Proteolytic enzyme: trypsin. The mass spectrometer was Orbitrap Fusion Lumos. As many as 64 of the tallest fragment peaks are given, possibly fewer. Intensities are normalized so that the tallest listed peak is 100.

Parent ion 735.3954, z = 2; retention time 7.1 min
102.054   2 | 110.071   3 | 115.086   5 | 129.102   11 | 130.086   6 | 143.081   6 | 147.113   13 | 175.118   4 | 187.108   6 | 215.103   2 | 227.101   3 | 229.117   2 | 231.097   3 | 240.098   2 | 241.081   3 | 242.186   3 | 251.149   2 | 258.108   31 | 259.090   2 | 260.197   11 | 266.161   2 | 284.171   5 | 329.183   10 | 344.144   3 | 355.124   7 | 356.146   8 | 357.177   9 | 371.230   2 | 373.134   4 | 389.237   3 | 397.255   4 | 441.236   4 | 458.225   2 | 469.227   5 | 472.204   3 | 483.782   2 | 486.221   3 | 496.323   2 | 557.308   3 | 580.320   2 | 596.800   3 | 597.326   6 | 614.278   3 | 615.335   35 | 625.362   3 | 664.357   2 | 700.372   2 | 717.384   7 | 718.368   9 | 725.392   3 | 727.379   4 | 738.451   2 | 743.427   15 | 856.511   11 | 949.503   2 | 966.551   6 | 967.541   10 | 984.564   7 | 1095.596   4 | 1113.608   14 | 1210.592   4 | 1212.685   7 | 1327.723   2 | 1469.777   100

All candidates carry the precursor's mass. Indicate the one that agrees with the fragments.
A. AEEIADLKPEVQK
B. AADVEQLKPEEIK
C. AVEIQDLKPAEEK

It's B: AADVEQLKPEEIK.

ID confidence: 0.99
Annotation:
147.11  y1
260.20  y2
389.24  y3
615.34  y5
743.43  y6
856.51  y7
984.56  y8
1113.61  y9
557.31  y9^2
1212.69  y10
1327.72  y11
664.36  y11^2
143.08  b2
258.11  b3
357.18  b4
486.22  b5
614.28  b6
1210.59  b11
129.10  y1-H2O
130.09  y1-NH3
242.19  y2-H2O
371.23  y3-H2O
597.33  y5-H2O
966.55  y8-H2O
967.54  y8-NH3
483.78  y8-H2O^2
1095.60  y9-H2O
240.10  b3-H2O
596.80  b11-H2O^2
115.09  a2
329.18  a4
458.23  a5
1469.78  precursor
187.11  int. DV-CO
215.10  int. DV
227.10  int. PE
229.12  int. VE
231.10  int. EE-CO
241.08  int. EE-H2O
259.09  int. EE
344.14  int. DVE
356.15  int. PEE
469.23  int. PEEI
472.20  int. DVEQ
102.05  imm E